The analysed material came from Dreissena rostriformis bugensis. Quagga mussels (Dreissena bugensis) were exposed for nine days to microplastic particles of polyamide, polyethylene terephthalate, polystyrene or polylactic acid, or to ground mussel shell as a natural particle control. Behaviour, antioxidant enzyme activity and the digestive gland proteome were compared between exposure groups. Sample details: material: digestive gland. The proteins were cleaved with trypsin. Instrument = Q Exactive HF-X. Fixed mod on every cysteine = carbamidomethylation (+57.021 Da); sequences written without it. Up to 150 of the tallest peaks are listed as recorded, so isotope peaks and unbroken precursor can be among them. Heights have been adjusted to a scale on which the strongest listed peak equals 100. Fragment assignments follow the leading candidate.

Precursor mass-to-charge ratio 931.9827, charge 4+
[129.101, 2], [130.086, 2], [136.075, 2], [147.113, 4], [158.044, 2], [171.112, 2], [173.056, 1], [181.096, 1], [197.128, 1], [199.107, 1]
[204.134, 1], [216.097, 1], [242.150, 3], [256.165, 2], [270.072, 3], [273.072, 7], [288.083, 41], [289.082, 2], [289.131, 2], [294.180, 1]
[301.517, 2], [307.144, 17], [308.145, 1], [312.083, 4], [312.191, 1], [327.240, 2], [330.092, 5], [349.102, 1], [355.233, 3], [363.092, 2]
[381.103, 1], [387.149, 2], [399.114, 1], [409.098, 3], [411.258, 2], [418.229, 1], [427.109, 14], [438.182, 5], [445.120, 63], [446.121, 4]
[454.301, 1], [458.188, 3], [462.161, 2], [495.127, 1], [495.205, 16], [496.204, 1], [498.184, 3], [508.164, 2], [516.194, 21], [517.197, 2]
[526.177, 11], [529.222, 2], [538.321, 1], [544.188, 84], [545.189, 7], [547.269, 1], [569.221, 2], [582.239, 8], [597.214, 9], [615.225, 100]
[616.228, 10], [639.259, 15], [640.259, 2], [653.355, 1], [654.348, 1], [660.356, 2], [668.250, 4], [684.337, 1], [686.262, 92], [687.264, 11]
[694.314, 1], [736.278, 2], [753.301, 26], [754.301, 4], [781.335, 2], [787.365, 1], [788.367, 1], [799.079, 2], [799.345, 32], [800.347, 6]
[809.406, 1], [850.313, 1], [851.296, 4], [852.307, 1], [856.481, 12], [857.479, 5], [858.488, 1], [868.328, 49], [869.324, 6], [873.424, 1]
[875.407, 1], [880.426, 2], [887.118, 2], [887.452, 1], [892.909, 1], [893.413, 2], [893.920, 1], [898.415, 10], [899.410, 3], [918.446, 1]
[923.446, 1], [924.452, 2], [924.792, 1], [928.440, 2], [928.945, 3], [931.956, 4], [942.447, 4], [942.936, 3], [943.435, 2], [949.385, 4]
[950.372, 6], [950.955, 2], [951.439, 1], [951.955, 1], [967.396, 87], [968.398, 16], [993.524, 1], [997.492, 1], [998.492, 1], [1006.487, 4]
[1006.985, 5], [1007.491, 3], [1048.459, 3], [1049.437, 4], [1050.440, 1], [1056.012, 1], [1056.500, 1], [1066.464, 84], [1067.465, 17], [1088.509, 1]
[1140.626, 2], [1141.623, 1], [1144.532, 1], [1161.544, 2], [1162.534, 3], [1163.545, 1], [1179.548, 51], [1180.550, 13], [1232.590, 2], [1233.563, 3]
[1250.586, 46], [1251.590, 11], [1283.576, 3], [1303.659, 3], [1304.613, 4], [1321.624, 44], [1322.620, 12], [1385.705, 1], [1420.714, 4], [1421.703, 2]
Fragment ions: 147.113 y1 +K | 204.134 y2 +G | 418.229 y4 +VD | 547.269 y5 +E | 660.356 y6 +L | 856.481 y8 +PV | 1140.626 y11 +GQV | 694.314 b11²⁺ | 787.365 b12²⁺ +W | 892.909 b14²⁺ +PN | 942.447 b15²⁺ +V | 1006.487 b16²⁺ +K | 1385.705 b23²⁺ | 129.101 y1-H2O | 130.086 y1-NH3 | 997.492 b16-H2O²⁺ | 136.075 Y immonium | 857.479 y8+i | 858.488 y8+2i | 893.413 b14²⁺+i | 893.920 b14²⁺+2i | 1006.985 b16²⁺+i | 1007.491 b16²⁺+2i | 1141.623 y11+i
Likeliest peptide: DFEDNRIPRDEWPNVKPTLVYGQVPVLEVDGK, good
PTMs: none | Chemical formula: C168H258N44O52 | Calculated monoisotopic mass: 3723.8897 Da | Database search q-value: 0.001 | Source protein: Glutathione S-transferase (DPMN_179411, A0A9D4EGZ5)